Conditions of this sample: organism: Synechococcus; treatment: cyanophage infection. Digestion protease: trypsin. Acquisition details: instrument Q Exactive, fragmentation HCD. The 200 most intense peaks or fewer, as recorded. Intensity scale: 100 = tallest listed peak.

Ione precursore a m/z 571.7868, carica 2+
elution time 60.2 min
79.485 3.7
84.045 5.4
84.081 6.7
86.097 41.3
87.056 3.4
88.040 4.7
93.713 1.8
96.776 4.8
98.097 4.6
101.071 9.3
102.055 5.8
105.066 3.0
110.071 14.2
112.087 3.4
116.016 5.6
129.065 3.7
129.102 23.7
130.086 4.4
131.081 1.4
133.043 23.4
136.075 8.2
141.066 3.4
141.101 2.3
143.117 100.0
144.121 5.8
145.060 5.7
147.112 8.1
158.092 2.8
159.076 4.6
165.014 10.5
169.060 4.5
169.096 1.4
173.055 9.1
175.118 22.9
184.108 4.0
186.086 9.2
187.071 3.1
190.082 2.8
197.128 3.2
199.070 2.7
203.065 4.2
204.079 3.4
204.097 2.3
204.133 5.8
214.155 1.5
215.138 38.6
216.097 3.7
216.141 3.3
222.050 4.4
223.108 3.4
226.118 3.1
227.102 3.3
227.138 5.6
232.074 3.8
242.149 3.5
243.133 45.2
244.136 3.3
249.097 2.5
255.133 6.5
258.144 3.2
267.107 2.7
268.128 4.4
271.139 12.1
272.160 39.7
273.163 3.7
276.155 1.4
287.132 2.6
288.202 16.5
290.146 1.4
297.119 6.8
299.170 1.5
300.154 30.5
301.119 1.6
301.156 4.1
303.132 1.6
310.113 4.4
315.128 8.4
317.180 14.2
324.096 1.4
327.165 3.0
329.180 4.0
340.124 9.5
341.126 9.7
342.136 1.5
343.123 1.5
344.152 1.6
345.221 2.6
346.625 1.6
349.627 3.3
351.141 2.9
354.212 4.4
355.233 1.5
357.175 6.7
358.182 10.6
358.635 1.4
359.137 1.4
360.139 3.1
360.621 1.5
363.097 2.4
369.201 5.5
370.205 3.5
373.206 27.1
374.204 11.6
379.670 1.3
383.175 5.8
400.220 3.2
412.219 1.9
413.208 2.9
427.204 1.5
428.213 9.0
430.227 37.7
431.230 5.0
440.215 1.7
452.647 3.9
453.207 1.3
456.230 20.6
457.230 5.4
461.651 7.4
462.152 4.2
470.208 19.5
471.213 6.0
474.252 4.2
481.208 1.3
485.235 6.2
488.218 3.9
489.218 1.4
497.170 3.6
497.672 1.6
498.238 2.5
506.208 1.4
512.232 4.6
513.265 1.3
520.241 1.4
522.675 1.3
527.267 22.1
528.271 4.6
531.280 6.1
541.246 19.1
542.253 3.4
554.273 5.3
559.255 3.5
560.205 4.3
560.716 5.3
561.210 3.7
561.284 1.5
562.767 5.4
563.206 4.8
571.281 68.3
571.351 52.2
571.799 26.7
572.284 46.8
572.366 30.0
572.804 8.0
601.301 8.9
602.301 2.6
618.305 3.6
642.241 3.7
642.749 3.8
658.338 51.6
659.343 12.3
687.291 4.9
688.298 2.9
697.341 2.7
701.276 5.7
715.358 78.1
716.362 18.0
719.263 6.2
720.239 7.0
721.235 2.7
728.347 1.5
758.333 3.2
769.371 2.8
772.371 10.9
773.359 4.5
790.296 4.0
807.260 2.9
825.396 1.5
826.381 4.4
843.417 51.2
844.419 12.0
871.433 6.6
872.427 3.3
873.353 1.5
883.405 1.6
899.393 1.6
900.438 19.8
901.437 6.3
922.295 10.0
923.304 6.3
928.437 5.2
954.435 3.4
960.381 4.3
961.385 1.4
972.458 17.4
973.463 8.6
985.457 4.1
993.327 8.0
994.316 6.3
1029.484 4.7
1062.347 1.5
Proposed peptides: {"LEGQPSTPE(+57.02)K": "70%"}
Observed mass: 1141.559 Da
Labelled peaks: 147.11 (y1 +K) | 430.23 (y3 +PE(+57.02)) | 531.28 (y4 +T) | 618.31 (y5 +S) | 715.36 (y6 +P) | 358.18 (y6++) | 843.42 (y7 +Q) | 900.44 (y8 +G) | 1029.48 (y9 +E) | 243.13 (b2 +LE) | 300.15 (b3 +G) | 428.21 (b4 +Q) | 129.10 (y1-H2O) | 130.09 (y1-NH3) | 412.22 (y3-H2O) | 513.27 (y4-H2O) | 697.34 (y6-H2O) | 883.41 (y8-NH3) | 215.14 (a2) | 272.16 (a3) | 400.22 (a4) | 297.12 (int. EGQ-H2O) | 315.13 (int. EGQ) | 84.05 (imm E-H2O) | 84.08 (imm K-NH3) | 86.10 (imm L/I) | 101.07 (imm Q) | 102.06 (imm E) | 216.14 (a2 isotope) | 244.14 (b2 isotope) | 273.16 (a3 isotope) | 301.16 (b3 isotope) | 431.23 (y3 isotope) | 716.36 (y6 isotope) | 844.42 (y7 isotope) | 901.44 (y8 isotope)